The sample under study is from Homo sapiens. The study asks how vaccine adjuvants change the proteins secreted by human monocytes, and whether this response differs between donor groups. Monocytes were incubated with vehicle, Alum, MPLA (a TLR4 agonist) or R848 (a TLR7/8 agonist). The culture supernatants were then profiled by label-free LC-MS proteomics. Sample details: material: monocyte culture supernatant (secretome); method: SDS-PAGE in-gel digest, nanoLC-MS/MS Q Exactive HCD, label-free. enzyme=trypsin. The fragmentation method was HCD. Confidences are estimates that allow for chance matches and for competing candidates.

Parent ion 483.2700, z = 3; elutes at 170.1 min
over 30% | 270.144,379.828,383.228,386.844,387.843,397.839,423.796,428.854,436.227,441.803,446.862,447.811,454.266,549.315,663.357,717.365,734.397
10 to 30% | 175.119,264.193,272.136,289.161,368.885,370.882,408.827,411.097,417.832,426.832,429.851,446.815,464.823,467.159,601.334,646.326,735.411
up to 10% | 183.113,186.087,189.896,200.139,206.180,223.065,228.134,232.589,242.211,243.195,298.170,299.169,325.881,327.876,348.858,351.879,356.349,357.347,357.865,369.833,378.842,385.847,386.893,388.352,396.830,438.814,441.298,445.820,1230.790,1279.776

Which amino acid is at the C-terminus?
R, that is, arginine.

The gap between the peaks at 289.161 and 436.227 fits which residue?
The gap comes to 147.066. The residue that fits is phenylalanine (F), residue mass 147.068.

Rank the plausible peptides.
[Acetyl]-LNLAFIANLFNR (fairly confident)

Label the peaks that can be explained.
y1 (175.119), b2 (270.144), y2-NH3 (272.136), y2 (289.161), int NLA (299.169), b3 (383.228), y3 (436.227), b4 (454.266), y4 (549.315), b5 (601.334), y5-NH3 (646.326), y5 (663.357), y6-NH3 (717.365), y6 (734.397)

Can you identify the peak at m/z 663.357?
It is y5 at m/z 663.357: the last 5 residues (NLFNR), charge 1+.

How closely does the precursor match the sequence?
Against the calculated m/z of 483.2734, the error is -7.0 ppm.

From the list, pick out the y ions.
y1, y2, y3, y4, y5 and y6.

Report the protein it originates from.
Plastin-2 (LCP1, P13796), residues 362 to 373.